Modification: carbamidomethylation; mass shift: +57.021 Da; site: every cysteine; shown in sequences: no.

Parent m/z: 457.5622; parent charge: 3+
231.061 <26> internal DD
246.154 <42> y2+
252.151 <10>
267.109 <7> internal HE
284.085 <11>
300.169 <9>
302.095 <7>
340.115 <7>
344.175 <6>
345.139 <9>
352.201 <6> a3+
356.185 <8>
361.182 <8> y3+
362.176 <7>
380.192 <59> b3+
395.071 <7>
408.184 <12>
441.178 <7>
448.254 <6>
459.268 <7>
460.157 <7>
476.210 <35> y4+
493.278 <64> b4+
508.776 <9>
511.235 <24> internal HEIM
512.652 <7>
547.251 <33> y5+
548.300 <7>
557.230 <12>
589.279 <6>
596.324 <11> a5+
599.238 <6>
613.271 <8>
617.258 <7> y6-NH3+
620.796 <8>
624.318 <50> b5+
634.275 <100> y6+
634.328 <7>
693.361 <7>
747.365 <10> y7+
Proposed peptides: {"LHEIMISADDAR": "99%"}
Modifications: none; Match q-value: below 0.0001; From protein: UDP-N-acetylglucosamine 4,6-dehydratase (CCNA_00233, A0A0H3C4S3); Protein positions: 273-284; Organism: Caulobacter vibrioides; Stretches of unproven order: L1-E3, A11-R12

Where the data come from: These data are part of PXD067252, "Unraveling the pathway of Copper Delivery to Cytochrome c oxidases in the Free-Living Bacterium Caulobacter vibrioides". The sample material stems from Caulobacter vibrioides NA1000. Conditions of this sample: strain: NA1000; material: whole cells. Digested with trypsin. MS used: timsTOF Pro.